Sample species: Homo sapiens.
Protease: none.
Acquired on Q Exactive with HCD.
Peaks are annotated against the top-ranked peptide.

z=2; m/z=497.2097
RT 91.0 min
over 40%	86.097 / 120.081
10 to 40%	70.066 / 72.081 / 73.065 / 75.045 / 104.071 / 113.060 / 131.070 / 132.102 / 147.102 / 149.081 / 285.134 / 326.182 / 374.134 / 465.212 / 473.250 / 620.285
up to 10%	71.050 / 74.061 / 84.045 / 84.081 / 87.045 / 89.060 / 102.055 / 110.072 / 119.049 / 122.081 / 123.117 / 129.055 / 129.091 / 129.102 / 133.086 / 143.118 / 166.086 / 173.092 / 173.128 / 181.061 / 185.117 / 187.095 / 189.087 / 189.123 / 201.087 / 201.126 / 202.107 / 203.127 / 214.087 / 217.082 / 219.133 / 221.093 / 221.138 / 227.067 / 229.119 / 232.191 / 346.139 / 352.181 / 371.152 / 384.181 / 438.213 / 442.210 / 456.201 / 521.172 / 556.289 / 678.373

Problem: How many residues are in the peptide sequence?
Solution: 8 residues long.

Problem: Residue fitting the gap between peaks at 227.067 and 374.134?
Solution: The distance between the peaks is 147.067, which fits the residue mass of phenylalanine (F), 147.068.

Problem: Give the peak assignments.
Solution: 132.10 [y_1]; 189.12 [y_2]; 326.18 [y_3]; 473.25 [y_4]; 620.29 [y_5]; 384.18 [y_6++]; 227.07 [b_2]; 374.13 [b_3]; 521.17 [b_4]; 556.29 [y_5-CH4SO]; 352.18 [y_6-CH4SO++]; 84.05 [a_1]; 346.14 [a_3]; 465.21 [prec-CH4SO++]; 285.13 [int(FH)]; 86.10 [immonium L/I]; 110.07 [immonium H]; 120.08 [immonium F]

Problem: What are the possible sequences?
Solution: [Gln->pyro-Glu]-QDFM[Oxidation]FHGI (almost certain, 99%)

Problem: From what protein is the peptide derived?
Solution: Condensin-2 complex subunit G2 (NCAPG2, Q86XI2), residues 287 to 294.